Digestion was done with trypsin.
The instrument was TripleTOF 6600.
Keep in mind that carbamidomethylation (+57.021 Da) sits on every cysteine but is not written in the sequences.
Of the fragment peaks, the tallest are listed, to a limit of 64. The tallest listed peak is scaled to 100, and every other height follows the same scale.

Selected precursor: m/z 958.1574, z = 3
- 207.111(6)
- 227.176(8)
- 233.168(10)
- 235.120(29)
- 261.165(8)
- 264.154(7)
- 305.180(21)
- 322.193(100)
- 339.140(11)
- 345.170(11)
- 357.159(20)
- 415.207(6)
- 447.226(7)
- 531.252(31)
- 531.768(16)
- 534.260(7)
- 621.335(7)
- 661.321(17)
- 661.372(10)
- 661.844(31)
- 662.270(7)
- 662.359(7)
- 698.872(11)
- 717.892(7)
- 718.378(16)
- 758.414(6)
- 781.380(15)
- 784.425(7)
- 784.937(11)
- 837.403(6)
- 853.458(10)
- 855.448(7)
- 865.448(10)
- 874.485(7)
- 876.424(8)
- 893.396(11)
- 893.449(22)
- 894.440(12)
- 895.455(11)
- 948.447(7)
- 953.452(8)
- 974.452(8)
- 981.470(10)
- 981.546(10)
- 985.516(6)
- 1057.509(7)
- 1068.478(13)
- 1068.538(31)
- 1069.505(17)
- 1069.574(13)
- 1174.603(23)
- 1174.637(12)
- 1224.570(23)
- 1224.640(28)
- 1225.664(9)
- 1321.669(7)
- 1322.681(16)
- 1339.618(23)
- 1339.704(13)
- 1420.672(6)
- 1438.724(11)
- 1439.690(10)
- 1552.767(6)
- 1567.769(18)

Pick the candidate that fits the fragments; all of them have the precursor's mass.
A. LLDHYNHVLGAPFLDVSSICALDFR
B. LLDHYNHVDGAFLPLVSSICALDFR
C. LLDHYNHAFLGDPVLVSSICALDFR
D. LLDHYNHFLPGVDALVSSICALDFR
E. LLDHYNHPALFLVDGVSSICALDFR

(E)

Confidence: 99%
Fragment assignments: y2 322.193 | y9 1068.538 | b9(2+) 531.252 | int. HP 235.120 | b10 1174.603 | y12 1339.618 | y11 1224.570 | b7 893.449 | b11(2+) 661.321 | y6 781.380 | y7 894.440 | y7 isotope 895.455 | y13 1438.724 | y18-18(2+) 981.546 | int. LF-28 233.168 | b15(2+) 853.458 | y8 981.470 | b7-17 876.424 | b2 227.176 | int. LF 261.165 | y5 621.335 | b11 1321.669 | b7(2+) 447.226 | b12(2+) 717.892 | y13-18 1420.672 | b13-18(2+) 758.414